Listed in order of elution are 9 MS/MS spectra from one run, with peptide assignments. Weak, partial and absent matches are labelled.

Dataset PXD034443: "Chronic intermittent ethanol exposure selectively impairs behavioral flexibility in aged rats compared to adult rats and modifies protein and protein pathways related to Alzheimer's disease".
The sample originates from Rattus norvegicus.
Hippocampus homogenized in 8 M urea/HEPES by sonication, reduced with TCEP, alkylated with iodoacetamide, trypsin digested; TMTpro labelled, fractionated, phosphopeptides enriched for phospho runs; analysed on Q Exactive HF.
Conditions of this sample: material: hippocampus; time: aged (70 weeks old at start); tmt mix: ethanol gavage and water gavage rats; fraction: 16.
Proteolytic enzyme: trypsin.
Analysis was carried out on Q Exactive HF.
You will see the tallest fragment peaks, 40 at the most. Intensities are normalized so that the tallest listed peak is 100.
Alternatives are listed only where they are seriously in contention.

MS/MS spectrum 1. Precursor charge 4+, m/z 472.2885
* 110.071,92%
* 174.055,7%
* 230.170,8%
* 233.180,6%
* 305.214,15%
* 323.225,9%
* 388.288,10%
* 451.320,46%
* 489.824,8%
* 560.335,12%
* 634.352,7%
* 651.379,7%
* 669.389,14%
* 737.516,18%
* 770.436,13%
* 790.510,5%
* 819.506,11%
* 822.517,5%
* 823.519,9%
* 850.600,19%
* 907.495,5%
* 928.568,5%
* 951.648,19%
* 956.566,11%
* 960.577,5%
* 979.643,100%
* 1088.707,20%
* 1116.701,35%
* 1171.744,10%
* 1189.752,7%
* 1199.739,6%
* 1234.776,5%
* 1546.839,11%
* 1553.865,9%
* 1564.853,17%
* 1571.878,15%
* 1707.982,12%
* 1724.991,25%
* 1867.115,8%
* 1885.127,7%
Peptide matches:
- [TMTpro]-K[TMTpro]LEHTW[Dioxidation]K[TMTpro] [90%]
Explained peaks: [(110.071, "Imm-H"), (305.214, "whole tag"), (451.320, "y1"), (651.379, "y2-H2O"), (669.389, "y2"), (737.516, "b1"), (770.436, "y3"), (850.600, "b2"), (907.495, "y4"), (951.648, "a3"), (979.643, "b3"), (1088.707, "a4"), (1116.701, "b4"), (1199.739, "b5-H2O")]

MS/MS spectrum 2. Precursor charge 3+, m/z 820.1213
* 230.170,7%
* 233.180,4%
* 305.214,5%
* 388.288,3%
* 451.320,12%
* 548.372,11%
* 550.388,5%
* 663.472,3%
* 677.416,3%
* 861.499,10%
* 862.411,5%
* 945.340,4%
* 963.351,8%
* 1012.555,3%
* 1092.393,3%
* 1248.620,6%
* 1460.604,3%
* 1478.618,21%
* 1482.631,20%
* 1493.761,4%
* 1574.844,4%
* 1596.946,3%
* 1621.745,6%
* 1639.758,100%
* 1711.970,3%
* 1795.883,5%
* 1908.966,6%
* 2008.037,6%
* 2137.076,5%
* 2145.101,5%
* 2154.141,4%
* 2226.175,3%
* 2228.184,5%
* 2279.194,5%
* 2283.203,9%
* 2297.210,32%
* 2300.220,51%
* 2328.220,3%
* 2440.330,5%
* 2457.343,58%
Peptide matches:
- [TMTpro]-PETDDEEENK[TMTpro]LVK[TMTpro] [85%]
Explained peaks: [(305.214, "whole tag"), (451.320, "y1"), (550.388, "y2"), (663.472, "y3"), (862.411, "b5"), (1596.946, "y8"), (1711.970, "y9"), (1795.883, "b10"), (1908.966, "b11"), (2008.037, "b12")]

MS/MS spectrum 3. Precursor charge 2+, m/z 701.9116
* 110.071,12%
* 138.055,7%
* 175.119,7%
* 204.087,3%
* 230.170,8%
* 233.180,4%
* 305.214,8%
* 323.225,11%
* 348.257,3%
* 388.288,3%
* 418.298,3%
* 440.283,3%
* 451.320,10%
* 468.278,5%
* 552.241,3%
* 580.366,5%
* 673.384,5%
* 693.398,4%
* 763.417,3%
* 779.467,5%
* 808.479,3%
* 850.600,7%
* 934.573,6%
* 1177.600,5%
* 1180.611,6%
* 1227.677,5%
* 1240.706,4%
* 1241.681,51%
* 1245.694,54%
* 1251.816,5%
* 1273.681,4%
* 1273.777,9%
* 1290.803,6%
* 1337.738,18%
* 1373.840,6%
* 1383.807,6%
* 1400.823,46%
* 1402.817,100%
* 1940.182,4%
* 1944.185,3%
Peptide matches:
- [TMTpro]-SVVLMSHLGR [40%]
Explained peaks: [(110.071, "Imm-H"), (175.119, "y1"), (305.214, "whole tag"), (693.398, "precursor-NH3++"), (1402.817, "precursor")]

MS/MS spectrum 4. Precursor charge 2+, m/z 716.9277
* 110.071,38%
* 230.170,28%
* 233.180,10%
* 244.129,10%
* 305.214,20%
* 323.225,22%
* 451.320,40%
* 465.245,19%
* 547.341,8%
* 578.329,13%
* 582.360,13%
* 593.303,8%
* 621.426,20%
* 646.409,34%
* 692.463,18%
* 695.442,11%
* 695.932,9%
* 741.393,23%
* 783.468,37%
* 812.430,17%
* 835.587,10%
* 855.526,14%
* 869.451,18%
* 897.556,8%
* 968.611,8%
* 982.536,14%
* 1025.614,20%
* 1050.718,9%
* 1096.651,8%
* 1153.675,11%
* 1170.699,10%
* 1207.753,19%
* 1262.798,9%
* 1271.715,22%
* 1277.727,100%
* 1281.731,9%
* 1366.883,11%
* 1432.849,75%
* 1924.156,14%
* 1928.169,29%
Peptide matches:
- [TMTpro]-C[Carbamidomethyl]LYAGIK[TMTpro] [99%]
Explained peaks: [(305.214, "whole tag"), (451.320, "y1"), (465.245, "b1"), (578.329, "b2"), (621.426, "y3"), (692.463, "y4"), (741.393, "b3"), (812.430, "b4"), (855.526, "y5"), (869.451, "b5"), (968.611, "y6"), (982.536, "b6"), (1432.849, "precursor")]

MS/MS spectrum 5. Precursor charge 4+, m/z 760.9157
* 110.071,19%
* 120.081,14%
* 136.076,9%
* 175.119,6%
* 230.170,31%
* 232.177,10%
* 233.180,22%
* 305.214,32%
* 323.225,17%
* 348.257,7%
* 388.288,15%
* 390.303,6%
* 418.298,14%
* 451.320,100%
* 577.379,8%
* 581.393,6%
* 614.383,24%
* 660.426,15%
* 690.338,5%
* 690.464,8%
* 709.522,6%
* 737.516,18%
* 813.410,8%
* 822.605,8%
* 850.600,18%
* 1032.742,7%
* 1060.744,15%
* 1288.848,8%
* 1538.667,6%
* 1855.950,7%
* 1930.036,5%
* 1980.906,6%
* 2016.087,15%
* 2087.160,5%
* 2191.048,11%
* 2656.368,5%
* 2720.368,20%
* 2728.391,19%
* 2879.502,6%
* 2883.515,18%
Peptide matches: no confident match

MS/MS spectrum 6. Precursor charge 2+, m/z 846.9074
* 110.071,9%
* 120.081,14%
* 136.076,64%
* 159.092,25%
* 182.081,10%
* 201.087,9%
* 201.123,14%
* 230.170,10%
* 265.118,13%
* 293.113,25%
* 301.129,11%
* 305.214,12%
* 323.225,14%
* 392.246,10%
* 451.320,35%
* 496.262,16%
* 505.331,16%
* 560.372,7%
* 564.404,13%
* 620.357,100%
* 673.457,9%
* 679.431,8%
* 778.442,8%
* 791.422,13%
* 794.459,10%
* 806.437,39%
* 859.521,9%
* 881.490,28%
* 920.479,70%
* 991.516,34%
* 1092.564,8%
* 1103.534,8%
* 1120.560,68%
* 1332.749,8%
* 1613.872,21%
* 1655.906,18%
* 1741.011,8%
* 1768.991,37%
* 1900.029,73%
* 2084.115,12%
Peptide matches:
- [TMTpro]-SLDWNAEYEVY [99%]
Explained peaks: [(136.076, "Imm-Y"), (159.092, "Imm-W"), (182.081, "y1"), (201.087, "internal AE"), (265.118, "internal EY-CO"), (293.113, "internal EY"), (301.129, "internal WN"), (305.214, "whole tag"), (392.246, "b1"), (505.331, "b2"), (620.357, "b3"), (778.442, "a4"), (806.437, "b4"), (920.479, "b5"), (991.516, "b6"), (1092.564, "a7"), (1103.534, "b7-NH3"), (1120.560, "b7")]

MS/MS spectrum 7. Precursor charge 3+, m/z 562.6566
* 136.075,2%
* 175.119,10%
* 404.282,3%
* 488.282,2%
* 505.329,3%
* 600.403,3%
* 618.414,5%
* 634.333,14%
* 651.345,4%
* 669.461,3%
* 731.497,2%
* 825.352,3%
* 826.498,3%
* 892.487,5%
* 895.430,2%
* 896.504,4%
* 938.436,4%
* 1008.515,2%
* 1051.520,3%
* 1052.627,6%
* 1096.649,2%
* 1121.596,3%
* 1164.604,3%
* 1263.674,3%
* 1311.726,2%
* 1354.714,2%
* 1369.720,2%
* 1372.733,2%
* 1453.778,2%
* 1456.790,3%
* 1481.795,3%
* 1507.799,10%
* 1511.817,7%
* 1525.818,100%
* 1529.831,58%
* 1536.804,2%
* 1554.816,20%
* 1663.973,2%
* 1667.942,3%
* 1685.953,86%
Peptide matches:
- [TMTpro]-TVLLLADQMISR + a sodium ion in place of a proton (+21.982 Da) (site open) [90%]
Explained peaks: [(175.119, "y1"), (505.329, "b2"), (600.403, "b3-H2O"), (618.414, "b3"), (634.333, "y5"), (731.497, "b4"), (825.352, "y7-NH3"), (938.436, "y8-NH3"), (1051.520, "y9-NH3"), (1052.627, "b7"), (1164.604, "y10-NH3"), (1263.674, "y11-NH3"), (1311.726, "b9"), (1685.953, "precursor")]

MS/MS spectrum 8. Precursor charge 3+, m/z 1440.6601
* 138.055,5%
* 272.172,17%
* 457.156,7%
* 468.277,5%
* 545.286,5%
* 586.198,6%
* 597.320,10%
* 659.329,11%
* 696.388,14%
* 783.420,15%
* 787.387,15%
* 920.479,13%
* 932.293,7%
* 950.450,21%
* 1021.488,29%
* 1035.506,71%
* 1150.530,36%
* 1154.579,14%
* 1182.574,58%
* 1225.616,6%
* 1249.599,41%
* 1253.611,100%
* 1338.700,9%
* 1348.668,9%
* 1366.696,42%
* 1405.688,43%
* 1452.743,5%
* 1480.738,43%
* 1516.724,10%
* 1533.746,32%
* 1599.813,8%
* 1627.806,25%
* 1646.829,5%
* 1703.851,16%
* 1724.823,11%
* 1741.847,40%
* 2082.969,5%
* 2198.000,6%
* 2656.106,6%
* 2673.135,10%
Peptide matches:
- [TMTpro]-YEVSHDFAINFNPEDDEC[Carbamidomethyl]EGIQGVVEAYQNC[Carbamidomethyl]LPR as its M+1 isotope [99%]
Explained peaks: [(272.172, "y2"), (457.156, "internal PEDD"), (468.277, "b1"), (545.286, "y4"), (586.198, "internal PEDDE"), (597.320, "b2"), (659.329, "y5"), (696.388, "b3"), (783.420, "b4"), (787.387, "y6"), (920.479, "b5"), (950.450, "y7"), (1021.488, "y8"), (1035.506, "b6"), (1150.530, "y9"), (1154.579, "a7"), (1182.574, "b7"), (1225.616, "a8"), (1249.599, "y10"), (1253.611, "b8"), (1338.700, "a9"), (1348.668, "y11"), (1366.696, "b9"), (1405.688, "y12"), (1452.743, "a10"), (1480.738, "b10"), (1516.724, "y13-NH3"), (1533.746, "y13"), (1599.813, "a11"), (1627.806, "b11"), (1646.829, "y14"), (1703.851, "y15"), (1724.823, "b12-NH3"), (1741.847, "b12"), (2082.969, "b15"), (2198.000, "b16"), (2656.106, "b20-NH3"), (2673.135, "b20")]

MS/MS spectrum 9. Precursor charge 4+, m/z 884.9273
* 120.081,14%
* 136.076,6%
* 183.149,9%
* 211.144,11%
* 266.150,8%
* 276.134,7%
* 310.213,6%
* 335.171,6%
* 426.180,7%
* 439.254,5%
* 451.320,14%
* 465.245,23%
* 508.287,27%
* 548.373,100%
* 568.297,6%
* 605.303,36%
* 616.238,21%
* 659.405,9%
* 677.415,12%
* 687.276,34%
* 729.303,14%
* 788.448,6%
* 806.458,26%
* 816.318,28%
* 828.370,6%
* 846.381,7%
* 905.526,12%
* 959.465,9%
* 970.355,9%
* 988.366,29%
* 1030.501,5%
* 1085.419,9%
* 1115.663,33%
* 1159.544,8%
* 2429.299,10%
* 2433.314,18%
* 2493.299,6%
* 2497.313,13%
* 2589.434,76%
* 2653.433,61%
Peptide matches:
- [TMTpro]-C[Carbamidomethyl]C[Trioxidation]AEGDPPAC[Carbamidomethyl]YGTVLAEFQPLVEEPK[TMTpro] [40%]
Explained peaks: [(120.081, "Imm-F"), (136.076, "Imm-Y"), (183.149, "internal PL-CO"), (211.144, "internal PL"), (266.150, "internal PPA"), (276.134, "internal FQ"), (310.213, "internal PLV"), (426.180, "internal PPAC[Carbamidomethyl]"), (439.254, "internal PLVE"), (451.320, "y1"), (465.245, "b1"), (548.373, "y2"), (568.297, "internal PLVEE"), (616.238, "b2"), (659.405, "y3-H2O"), (677.415, "y3"), (687.276, "b3"), (788.448, "y4-H2O"), (806.458, "y4"), (816.318, "b4"), (905.526, "y5"), (970.355, "b6-H2O"), (988.366, "b6"), (1085.419, "b7"), (1115.663, "y7")]